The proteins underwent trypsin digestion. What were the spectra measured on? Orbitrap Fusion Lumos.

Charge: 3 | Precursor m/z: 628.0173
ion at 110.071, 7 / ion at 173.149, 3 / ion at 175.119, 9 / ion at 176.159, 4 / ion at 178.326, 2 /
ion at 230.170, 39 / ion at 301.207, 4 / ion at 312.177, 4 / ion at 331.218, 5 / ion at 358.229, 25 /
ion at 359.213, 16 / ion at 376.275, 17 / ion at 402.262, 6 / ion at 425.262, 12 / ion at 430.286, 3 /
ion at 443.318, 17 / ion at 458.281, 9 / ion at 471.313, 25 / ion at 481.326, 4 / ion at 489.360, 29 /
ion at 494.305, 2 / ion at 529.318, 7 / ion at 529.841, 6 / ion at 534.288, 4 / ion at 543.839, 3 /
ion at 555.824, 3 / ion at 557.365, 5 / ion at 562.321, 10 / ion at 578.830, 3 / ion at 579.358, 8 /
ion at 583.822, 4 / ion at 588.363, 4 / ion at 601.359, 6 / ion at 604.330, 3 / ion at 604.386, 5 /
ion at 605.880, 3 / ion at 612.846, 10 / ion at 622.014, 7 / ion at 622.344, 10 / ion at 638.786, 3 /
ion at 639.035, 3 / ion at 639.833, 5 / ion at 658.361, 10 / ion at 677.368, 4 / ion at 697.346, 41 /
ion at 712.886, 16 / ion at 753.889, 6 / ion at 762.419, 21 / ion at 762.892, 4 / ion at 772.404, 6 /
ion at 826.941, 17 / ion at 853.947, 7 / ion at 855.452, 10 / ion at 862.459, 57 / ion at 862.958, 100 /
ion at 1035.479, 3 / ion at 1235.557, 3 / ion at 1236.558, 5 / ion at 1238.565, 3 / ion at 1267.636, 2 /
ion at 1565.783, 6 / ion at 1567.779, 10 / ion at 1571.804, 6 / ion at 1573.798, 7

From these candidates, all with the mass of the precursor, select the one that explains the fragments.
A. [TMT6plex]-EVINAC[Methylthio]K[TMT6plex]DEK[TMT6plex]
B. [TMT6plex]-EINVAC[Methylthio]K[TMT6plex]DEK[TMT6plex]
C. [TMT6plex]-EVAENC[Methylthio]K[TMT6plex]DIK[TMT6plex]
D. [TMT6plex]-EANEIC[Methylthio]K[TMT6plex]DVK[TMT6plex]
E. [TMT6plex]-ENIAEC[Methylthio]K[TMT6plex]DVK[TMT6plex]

Pick C, [TMT6plex]-EVAENC[Methylthio]K[TMT6plex]DIK[TMT6plex].

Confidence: 99%
Fragment ions: 230.170 cleaved tag | 331.218 a1 | 359.213 b1 | 376.275 y1 | 430.286 a2 | 458.281 b2 | 481.326 y4 2+ | 489.360 y2 | 529.318 b3 | 555.824 y5 2+ | 604.330 y6-NH3 2+ | 604.386 y3 | 612.846 y6 2+ | 622.014 precursor-H2O 3+ | 622.344 precursor-NH3 3+ | 639.833 b7 2+ | 658.361 b4 | 677.368 y7 2+ | 697.346 b8 2+ | 712.886 y8 2+ | 753.889 b9 2+ | 762.419 y9 2+ | 772.404 b5